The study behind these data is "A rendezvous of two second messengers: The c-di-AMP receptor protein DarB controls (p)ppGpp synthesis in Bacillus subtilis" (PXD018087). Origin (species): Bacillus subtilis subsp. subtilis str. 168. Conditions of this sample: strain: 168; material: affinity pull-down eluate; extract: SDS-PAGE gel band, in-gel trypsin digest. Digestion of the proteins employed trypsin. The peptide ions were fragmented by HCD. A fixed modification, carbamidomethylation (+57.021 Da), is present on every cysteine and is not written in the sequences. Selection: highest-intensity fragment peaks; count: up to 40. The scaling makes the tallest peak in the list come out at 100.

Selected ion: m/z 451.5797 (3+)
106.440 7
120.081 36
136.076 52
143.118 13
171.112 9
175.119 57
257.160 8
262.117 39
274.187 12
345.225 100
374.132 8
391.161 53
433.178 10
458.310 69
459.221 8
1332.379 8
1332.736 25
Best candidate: FNEIYDLLAVR, probability 99%
Modified residues: none | Precursor mass error: +2.7 ppm | Explained intensity: 89% | Bond coverage: 6 of 10 | Taxon: Bacillus subtilis | Measured neutral mass: 1351.717 Da | Residues whose order the peaks leave open: F1-N2, I4-L7
Ions assigned: y3 at 345.225 | y4 at 458.310 | y1 at 175.119 | b3 at 391.161 | imm(Y) at 136.076 | b2 at 262.117 | imm(F) at 120.081 | int AV-28 at 143.118 | y2 at 274.187 | int AV at 171.112 | b3-17 at 374.132 | y2-17 at 257.160